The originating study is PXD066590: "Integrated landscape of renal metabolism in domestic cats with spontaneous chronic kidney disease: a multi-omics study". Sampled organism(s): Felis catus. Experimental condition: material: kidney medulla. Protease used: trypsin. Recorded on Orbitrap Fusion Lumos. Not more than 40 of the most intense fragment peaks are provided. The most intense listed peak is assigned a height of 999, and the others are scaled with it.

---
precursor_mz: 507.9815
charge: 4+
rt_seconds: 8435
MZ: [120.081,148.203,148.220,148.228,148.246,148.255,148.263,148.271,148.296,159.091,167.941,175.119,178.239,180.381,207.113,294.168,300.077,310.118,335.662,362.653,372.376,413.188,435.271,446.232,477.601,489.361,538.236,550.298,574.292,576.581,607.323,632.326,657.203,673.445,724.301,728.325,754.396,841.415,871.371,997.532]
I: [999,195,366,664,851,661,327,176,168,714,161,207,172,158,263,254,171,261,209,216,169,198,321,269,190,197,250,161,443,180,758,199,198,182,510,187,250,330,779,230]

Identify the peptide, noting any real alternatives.
1. RHEDGEFWMSFGDFLR (firm)

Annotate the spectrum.
175.12 y(1)
435.27 y(3)
550.30 y(4)
607.32 y(5)
754.40 y(6)
841.42 y(7)
294.17 b(2)
538.24 b(4)
724.30 b(6)
362.65 b(6)++
871.37 b(7)
120.08 imm F
159.09 imm W

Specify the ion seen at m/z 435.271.
The signal at m/z 435.271 is annotated y(3): the last 3 residues (FLR), charge 1+.